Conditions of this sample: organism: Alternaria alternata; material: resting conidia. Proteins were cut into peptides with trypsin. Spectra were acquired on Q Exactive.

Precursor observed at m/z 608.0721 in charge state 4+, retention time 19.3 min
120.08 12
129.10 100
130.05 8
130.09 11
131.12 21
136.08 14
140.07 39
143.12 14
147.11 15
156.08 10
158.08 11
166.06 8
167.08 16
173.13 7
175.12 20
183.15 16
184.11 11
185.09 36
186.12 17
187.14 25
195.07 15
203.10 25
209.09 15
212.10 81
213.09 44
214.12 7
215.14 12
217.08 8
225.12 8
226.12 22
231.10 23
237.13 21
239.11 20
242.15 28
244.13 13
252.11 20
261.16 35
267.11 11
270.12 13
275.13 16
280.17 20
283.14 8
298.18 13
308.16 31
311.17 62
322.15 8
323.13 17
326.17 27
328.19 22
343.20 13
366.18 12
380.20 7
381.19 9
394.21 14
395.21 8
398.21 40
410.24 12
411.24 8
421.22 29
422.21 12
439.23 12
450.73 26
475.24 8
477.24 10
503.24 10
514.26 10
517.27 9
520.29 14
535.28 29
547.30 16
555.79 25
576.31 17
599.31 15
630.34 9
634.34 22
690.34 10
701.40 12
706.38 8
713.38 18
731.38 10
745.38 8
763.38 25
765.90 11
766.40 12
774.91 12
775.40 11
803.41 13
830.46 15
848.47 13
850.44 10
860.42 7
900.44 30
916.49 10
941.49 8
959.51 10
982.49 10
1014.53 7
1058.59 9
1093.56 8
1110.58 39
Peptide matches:
* ETIQPNVVHTTVPIHEVHHNK (confident)
Modified residues: none
Chemical formula: C107H169N33O32
Backbone bonds with an ion: 11 of 20
Protein: Allergen (AA0117_g257, A0A177DTM5)
Observed mass: 2428.259 Da
Order not fixed by the main ion series: E1-T2, I3-V8, T10-V12, P13-I14
Fragment matches: y1-18 = 129.10 | y1-17 = 130.09 | y1 = 147.11 | a2 = 203.10 | b2-18 = 213.09 | b2 = 231.10 | y2-17 = 244.13 | y2 = 261.16 | TVP-18 internal = 280.17 | TVP internal = 298.18 | PNV internal = 311.17 | b3-18 = 326.17 | TIQ internal = 343.20 | y3-18 = 380.20 | y3-17 = 381.19 | y3 = 398.21 | PNVV internal = 410.24 | QPNV internal = 439.23 | y7(2+) = 450.73 | PIHE internal = 477.24 | HEVH internal = 503.24 | y4 = 535.28 | PNVVH internal = 547.30 | y9(2+) = 555.79 | PIHEV internal = 576.31 | b16(3+) = 599.31 | y5 = 634.34 | y12(2+) = 706.38 | PIHEVH internal = 713.38 | y6-18 = 745.38 | y6 = 763.38 | y13-18(2+) = 765.90 | y13-17(2+) = 766.40 | y13(2+) = 774.91 | y7 = 900.44 | y9-17 = 1093.56 | y9 = 1110.58